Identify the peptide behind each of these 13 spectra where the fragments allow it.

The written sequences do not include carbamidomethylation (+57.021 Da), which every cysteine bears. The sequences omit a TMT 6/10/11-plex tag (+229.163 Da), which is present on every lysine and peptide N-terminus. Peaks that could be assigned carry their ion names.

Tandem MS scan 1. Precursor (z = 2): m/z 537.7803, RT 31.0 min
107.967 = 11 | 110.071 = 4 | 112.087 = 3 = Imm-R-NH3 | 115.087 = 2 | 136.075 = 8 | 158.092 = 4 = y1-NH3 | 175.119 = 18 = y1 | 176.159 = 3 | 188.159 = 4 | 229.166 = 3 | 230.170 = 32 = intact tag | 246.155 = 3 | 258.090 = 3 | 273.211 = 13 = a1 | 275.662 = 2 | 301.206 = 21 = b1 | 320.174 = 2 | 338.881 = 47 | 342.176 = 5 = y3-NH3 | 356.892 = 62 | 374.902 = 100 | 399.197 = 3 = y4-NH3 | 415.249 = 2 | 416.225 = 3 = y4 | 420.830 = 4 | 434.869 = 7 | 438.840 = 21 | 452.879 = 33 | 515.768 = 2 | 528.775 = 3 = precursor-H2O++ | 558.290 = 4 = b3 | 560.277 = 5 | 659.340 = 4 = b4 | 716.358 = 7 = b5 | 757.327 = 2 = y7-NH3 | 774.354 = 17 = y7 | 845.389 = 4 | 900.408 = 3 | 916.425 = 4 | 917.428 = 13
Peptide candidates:
#1 APCTGPSR (fairly confident)
Precursor mass error: -2.8 ppm
Backbone bonds with an ion: 5 of 7
Species: Mus musculus

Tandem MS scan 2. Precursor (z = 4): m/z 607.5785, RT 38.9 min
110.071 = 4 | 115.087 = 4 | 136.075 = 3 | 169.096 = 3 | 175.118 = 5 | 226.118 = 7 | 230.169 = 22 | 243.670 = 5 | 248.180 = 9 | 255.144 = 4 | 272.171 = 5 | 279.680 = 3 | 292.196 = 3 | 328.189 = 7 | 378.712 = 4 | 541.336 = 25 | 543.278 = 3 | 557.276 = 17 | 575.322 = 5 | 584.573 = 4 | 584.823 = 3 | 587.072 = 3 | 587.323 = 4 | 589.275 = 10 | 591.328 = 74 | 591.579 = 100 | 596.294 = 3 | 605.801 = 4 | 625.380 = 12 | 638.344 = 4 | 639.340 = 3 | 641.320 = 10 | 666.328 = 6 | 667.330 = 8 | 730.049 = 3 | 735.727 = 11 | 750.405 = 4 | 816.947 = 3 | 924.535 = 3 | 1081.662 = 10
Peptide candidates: unassigned

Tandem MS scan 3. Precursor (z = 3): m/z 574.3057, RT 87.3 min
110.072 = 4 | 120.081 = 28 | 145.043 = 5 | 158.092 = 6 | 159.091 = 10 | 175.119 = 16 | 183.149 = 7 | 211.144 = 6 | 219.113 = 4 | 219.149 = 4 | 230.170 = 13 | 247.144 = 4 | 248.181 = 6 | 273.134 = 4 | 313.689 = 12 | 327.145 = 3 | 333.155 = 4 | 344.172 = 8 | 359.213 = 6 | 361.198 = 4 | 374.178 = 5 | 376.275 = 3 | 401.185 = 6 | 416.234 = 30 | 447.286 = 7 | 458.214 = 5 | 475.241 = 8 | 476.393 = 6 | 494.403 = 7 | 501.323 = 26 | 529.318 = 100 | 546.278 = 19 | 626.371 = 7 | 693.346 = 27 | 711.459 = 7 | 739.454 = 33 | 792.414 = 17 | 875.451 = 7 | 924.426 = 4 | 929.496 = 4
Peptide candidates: none found

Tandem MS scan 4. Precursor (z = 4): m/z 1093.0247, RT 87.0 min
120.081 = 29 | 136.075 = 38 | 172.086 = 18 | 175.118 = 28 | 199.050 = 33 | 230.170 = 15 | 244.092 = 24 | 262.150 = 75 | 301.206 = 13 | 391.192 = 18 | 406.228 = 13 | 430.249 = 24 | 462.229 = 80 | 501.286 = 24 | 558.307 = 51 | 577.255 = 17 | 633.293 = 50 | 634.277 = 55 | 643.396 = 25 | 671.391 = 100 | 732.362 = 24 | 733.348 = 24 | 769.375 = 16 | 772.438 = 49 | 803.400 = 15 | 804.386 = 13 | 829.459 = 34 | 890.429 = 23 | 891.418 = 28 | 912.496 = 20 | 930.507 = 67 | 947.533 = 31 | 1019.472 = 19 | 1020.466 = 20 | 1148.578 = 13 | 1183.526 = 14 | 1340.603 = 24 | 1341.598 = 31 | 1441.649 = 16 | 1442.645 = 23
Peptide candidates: not identified

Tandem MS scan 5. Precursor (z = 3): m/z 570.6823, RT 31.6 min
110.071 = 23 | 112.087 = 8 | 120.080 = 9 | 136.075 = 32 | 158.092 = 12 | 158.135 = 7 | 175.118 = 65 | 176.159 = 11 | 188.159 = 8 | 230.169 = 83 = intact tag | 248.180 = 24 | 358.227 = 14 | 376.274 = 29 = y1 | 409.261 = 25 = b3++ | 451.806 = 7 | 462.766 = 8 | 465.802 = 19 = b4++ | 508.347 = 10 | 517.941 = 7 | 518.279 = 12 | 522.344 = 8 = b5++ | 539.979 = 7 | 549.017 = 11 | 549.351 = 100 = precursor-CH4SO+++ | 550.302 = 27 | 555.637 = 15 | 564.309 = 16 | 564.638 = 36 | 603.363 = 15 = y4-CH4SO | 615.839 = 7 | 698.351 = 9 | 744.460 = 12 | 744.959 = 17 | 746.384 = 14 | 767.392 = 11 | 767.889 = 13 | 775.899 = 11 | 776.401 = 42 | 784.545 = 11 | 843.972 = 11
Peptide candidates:
#1 TKELIGSM[Oxidation]K (doubtful)

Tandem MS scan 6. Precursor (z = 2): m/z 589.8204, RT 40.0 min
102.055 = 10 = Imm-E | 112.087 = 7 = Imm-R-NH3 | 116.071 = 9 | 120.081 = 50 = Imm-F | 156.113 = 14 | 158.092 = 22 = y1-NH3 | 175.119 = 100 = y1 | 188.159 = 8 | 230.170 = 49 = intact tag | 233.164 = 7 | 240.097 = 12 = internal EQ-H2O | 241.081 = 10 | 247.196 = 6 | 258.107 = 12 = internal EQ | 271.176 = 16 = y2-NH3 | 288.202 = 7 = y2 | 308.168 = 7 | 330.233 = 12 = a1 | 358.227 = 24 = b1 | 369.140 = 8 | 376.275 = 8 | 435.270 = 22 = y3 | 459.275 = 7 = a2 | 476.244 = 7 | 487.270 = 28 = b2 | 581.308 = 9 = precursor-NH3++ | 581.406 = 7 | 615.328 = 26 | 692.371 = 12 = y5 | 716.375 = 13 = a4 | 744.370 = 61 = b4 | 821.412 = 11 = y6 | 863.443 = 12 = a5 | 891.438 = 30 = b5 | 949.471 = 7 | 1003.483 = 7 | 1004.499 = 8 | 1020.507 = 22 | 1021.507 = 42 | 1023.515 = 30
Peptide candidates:
#1 QEEQFIR (leaning)
#2 QEQEFIR (doubtful)
These differ by one swap of neighbours.

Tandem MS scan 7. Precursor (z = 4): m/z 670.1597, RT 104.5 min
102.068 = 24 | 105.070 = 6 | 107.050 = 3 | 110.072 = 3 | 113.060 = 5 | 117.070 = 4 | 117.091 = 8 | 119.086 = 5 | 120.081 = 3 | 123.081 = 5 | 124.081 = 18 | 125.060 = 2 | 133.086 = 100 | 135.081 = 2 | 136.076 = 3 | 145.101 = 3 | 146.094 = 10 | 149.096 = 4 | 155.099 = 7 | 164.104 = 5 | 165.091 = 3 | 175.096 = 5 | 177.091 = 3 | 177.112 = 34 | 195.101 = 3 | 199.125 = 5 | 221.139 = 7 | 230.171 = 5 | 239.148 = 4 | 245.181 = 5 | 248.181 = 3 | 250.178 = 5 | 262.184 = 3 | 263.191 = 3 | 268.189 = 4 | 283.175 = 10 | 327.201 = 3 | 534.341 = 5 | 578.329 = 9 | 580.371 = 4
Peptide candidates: unassigned

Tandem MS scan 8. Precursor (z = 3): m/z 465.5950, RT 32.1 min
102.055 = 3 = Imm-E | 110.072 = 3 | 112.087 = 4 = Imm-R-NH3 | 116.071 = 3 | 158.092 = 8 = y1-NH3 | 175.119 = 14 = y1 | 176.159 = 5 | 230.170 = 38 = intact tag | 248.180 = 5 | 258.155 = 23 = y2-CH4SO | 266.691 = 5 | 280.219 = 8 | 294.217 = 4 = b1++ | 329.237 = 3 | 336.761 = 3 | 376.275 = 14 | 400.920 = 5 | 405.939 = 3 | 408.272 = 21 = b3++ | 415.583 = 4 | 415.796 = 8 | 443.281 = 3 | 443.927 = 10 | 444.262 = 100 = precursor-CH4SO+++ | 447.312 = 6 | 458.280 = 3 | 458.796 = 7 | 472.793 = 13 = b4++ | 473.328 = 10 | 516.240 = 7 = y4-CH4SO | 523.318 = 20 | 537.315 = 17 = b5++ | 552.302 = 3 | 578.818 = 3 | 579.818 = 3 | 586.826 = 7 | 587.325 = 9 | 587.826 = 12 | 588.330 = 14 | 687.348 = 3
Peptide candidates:
#1 KLDEEM[Oxidation]R (leaning)
#2 VEEM[Oxidation]REK (doubtful)
More than one sequence is compatible with the scan.

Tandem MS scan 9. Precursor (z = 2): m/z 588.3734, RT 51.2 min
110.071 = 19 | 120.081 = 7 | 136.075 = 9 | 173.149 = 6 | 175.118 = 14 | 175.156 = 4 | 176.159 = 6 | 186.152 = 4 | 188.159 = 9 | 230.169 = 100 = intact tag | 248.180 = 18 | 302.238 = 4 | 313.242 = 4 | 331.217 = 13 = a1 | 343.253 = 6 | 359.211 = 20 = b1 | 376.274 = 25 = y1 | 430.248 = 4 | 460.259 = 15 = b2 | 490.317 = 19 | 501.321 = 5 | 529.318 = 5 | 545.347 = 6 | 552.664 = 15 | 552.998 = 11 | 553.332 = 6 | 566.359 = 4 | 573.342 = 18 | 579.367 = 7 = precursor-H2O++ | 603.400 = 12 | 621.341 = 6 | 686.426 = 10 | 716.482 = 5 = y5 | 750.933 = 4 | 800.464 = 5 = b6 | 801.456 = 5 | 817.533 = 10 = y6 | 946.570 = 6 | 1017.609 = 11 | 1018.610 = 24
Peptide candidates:
#1 ETGLGLK (doubtful)
#2 TLELGGK (doubtful)
#3 ETLGGLK (doubtful)

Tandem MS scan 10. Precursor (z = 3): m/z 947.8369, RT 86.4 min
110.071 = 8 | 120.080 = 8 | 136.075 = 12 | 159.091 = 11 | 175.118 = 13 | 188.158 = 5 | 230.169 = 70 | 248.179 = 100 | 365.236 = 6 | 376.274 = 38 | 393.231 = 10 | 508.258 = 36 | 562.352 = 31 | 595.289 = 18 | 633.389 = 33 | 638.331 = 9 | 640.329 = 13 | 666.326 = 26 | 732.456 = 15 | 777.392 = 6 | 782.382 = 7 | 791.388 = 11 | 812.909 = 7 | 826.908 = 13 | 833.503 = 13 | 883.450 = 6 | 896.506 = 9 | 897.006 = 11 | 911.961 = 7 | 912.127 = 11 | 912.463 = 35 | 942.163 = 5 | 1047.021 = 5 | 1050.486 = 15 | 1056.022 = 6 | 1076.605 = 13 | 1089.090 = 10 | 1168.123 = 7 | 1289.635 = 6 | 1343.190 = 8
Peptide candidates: unknown

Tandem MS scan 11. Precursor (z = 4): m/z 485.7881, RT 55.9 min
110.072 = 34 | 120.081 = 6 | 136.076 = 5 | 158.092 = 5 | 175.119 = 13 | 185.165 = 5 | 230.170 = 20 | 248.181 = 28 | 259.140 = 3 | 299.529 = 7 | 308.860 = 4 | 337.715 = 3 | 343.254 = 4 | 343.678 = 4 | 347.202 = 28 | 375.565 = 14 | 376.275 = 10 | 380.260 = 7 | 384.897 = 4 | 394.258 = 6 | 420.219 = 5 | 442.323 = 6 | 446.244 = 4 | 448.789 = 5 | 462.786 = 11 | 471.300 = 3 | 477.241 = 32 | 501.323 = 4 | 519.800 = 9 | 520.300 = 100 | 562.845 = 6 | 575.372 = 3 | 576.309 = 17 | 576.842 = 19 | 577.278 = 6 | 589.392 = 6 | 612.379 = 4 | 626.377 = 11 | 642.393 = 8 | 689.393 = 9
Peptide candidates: unknown

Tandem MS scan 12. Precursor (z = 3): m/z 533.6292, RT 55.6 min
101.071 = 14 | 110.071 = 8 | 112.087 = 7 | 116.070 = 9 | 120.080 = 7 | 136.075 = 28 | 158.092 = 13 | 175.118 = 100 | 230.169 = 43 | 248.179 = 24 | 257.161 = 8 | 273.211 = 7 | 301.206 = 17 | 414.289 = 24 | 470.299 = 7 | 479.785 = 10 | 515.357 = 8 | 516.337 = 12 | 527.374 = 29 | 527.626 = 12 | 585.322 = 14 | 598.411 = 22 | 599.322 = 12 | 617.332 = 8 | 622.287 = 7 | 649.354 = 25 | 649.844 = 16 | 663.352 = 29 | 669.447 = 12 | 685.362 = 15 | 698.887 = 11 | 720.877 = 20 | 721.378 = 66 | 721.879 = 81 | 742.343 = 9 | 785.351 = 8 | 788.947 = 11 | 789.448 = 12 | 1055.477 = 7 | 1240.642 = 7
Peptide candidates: no confident match

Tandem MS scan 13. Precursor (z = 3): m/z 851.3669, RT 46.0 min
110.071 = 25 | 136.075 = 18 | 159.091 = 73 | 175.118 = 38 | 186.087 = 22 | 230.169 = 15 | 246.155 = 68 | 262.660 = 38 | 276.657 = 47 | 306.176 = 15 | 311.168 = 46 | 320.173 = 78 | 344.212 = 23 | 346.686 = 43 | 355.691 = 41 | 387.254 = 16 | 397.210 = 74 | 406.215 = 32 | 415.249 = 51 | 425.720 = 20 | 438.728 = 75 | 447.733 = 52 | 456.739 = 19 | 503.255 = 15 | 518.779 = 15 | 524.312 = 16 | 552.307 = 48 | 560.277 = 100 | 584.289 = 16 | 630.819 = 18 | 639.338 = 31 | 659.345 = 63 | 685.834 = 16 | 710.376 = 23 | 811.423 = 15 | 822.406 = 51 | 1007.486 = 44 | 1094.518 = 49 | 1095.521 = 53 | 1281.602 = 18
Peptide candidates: no reliable match

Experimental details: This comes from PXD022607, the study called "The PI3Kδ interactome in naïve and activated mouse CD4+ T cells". Sample organism: Mus musculus. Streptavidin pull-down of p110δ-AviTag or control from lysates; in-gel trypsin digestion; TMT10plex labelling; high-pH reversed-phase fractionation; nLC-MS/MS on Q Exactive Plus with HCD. Sample conditions: material: CD4+ T cell blasts; extract: streptavidin affinity purification; mixed: p110δ-AviTag vs control pull-down, unstimulated vs TCR-stimulated. Enzyme: trypsin. The spectra come from Q Exactive Plus, and fragmentation was by HCD.